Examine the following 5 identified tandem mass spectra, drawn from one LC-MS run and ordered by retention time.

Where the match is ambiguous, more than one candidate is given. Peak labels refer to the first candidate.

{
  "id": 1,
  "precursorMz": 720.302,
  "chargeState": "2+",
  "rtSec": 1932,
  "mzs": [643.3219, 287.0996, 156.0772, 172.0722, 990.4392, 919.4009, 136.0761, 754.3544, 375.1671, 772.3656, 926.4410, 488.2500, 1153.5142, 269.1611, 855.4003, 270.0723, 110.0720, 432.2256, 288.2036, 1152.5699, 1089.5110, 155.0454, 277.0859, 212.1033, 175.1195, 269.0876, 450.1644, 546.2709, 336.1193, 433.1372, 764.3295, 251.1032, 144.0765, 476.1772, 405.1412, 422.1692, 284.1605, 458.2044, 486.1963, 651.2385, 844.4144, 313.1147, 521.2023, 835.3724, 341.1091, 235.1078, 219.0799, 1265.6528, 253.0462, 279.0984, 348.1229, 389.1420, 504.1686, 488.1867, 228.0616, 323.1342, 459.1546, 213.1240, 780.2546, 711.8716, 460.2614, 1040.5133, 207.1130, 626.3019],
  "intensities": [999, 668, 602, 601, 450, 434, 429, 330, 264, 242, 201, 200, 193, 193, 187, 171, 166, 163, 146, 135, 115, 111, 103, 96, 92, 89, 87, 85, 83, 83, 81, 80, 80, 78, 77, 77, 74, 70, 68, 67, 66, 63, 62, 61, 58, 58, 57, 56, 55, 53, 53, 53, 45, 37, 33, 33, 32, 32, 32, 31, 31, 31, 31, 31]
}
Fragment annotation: immonium H (110.0720); immonium Y (136.0761); a2 (144.0765); b2-NH3 (155.0454); y1 (156.0772); b2 (172.0722); internal YA-CO (207.1130); internal PN (212.1033); internal AM(+15.99) (219.0799); internal YA (235.1078); internal DY-CO (251.1032); b3-H2O (269.0876); y2 (269.1611); b3-NH3 (270.0723); internal M(+15.99)E (277.0859); internal DY (279.0984); b3 (287.0996); internal GDY (336.1193); internal AM(+15.99)E (348.1229); internal PNY (375.1671); a4 (422.1692); y3 (432.2256); b4-NH3 (433.1372); b4 (450.1644); internal PNYL (488.2500); b5 (521.2023); y4 (546.2709); y5-NH3 (626.3019); y5 (643.3219); y6-H2O (754.3544); y6 (772.3656); b7-NH3 (780.2546); y7-CH4SO (855.4003); y7 (919.4009); y8-CH4SO (926.4410); y8 (990.4392); y9-CH4SO (1089.5110)
Proposed sequence: NGDYAM(+15.99)EPNYLH
Assignment confidence: 0.99
Other candidates: n/a
Intensity explained: 81%
Bonds covered: 10 of 11

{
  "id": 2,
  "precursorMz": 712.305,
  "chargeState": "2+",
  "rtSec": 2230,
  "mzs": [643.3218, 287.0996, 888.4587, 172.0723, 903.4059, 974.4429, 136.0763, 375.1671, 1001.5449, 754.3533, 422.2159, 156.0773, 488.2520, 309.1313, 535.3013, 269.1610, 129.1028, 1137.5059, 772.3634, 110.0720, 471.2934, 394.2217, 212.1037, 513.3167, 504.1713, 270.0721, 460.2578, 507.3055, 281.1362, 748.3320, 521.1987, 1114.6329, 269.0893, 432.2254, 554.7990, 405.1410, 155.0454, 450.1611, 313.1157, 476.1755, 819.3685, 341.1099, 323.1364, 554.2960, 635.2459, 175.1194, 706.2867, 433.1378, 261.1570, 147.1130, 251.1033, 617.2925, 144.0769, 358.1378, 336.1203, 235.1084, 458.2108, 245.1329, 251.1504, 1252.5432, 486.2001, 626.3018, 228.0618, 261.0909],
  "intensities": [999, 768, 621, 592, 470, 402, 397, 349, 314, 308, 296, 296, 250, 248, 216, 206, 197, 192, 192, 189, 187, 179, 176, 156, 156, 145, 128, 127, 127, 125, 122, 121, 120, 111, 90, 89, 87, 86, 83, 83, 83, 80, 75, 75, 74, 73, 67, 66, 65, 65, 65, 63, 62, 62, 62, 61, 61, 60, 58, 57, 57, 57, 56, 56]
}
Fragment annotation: immonium H (110.0720); immonium Y (136.0763); a2 (144.0769); b2-NH3 (155.0454); y1 (156.0773); b2 (172.0723); internal PN (212.1037); internal YA (235.1084); y2-H2O (251.1504); internal ME (261.0909); b3-H2O (269.0893); y2 (269.1610); b3-NH3 (270.0721); b3 (287.0996); internal GDY (336.1203); internal PNY (375.1671); y3 (432.2254); b4-NH3 (433.1378); b4 (450.1611); internal PNYL (488.2520); b5-NH3 (504.1713); b5 (521.1987); y5 (643.3218); y6-H2O (754.3533); y6 (772.3634); y7 (903.4059); y8 (974.4429); y9 (1137.5059); y10 (1252.5432)
Proposed sequence: NGDYAMEPNYLH
Assignment confidence: 0.99
Other candidates: n/a
Intensity explained: 61%
Bonds covered: 9 of 11

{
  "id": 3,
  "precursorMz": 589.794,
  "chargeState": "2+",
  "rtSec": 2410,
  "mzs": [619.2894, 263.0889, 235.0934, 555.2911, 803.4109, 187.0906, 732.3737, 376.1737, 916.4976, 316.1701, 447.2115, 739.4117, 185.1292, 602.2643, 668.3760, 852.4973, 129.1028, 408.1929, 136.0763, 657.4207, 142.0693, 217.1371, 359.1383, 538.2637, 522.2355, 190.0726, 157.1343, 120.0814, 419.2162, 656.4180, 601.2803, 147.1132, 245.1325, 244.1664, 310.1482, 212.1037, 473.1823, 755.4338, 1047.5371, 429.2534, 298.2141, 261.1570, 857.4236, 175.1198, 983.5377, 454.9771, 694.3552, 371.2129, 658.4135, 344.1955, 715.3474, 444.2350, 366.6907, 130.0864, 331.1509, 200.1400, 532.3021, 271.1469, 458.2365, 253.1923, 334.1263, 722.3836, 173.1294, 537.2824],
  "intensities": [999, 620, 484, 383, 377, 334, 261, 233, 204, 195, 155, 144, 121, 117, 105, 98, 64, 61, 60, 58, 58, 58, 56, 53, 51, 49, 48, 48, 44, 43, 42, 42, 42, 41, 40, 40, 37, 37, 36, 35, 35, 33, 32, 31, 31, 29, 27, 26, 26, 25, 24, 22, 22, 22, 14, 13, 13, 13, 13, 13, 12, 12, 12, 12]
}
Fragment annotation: y1-H2O (129.1028); y1-NH3 (130.0864); y1 (147.1132); internal IA-CO (157.1343); internal IA (185.1292); internal PN (212.1037); internal MI-CO (217.1371); a2 (235.0934); internal MI (245.1325); y2 (261.1570); b2 (263.0889); internal IAL (298.2141); y5 2+ (310.1482); internal MIA (316.1701); y3-CH4SO (344.1955); internal PNM(+15.99) (359.1383); y6 2+ (366.6907); b3 (376.1737); y3 (408.1929); a4 (419.2162); internal MIAL (429.2534); b4 (447.2115); y4-CH4SO (458.2365); internal PNM(+15.99)N (473.1823); y4 (522.2355); y5-CH4SO (555.2911); y5-NH3 (602.2643); y5 (619.2894); y6-CH4SO (668.3760); y6-NH3 (715.3474); y6 (732.3737); y7-CH4SO (739.4117); y7 (803.4109); y8-CH4SO (852.4973); y8 (916.4976); y9-CH4SO (983.5377); y9 (1047.5371)
Proposed sequence: MMIALPNM(+15.99)NK
Assignment confidence: 0.99
Other candidates: n/a
Intensity explained: 83%
Bonds covered: 9 of 9

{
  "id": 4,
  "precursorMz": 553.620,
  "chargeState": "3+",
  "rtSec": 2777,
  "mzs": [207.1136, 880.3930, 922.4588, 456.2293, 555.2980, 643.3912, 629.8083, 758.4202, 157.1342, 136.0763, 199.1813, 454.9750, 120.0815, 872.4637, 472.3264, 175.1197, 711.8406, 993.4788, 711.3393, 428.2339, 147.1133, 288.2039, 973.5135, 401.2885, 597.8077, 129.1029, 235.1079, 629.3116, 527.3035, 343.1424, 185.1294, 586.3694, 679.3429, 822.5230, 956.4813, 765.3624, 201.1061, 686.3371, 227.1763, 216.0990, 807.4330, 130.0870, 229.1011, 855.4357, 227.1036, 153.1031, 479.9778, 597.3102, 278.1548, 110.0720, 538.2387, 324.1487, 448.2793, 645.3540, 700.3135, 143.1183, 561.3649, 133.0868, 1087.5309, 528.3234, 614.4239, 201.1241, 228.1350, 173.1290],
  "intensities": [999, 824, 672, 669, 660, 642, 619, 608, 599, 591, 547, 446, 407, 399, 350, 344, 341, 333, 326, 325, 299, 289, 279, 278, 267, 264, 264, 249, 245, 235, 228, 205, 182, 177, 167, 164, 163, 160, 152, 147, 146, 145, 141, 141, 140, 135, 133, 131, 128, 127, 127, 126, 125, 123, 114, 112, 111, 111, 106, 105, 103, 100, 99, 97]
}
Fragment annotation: y1 (175.1197); a2 (201.1061); internal GGI (228.1350); b2 (229.1011); y2 (288.2039); b4 (343.1424); y3 (401.2885); a5 (428.2339); b5 (456.2293); y4 (472.3264); a6 (527.3035); b6 (555.2980); y5 (586.3694); y6 (643.3912); b7 (686.3371); y7 (758.4202); y8-NH3 (855.4357); y8 (872.4637); y9-NH3 (956.4813); y9 (973.5135); y10-NH3 (1087.5309)
Proposed sequence: PMGGIVMTNDGNAILR
Assignment confidence: 0.99
Other candidates: n/a
Intensity explained: 36%
Bonds covered: 13 of 15

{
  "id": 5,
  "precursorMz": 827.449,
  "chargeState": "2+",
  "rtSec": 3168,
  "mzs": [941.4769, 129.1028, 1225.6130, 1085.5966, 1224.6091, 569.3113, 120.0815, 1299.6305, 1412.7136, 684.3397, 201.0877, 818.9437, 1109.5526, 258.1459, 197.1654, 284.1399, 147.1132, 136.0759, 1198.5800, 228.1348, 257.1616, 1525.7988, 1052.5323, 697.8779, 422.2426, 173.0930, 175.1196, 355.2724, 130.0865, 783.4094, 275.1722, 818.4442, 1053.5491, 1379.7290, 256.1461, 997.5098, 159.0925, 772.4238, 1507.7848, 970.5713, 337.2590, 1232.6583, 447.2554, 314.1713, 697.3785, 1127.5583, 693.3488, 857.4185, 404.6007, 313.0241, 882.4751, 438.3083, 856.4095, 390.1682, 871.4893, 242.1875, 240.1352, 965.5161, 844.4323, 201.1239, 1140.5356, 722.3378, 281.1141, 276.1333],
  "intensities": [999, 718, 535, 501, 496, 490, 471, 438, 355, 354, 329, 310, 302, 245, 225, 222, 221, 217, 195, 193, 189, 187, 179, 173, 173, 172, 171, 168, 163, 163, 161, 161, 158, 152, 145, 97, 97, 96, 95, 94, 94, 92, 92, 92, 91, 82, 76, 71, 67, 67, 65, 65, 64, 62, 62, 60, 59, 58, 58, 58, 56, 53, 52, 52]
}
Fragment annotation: immonium F (120.0815); y1-H2O (129.1028); y1-NH3 (130.0865); y1 (147.1132); b2 (242.1875); y2-H2O (257.1616); y2-NH3 (258.1459); y2 (275.1722); internal FQ (276.1333); internal DVV (314.1713); b3-H2O (337.2590); b3 (355.2724); y3 (422.2426); b4-H2O (438.3083); y4 (569.3113); y5 (684.3397); b7 (772.4238); y6 (783.4094); p-H2O 2+ (818.4442); p-NH3 2+ (818.9437); b8 (871.4893); y7 (882.4751); b9 (970.5713); y8 (997.5098); b10 (1085.5966); y10 (1198.5800); b11 (1232.6583); y11 (1299.6305); b12 (1379.7290); y12 (1412.7136); b13 (1507.7848); y13 (1525.7988)
Proposed sequence: KLLTSNDVVDFFQK
Assignment confidence: 0.99
Other candidates: n/a
Intensity explained: 54%
Bonds covered: 12 of 13

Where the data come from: Species: Homo sapiens. Peptides were fragmented with HCD.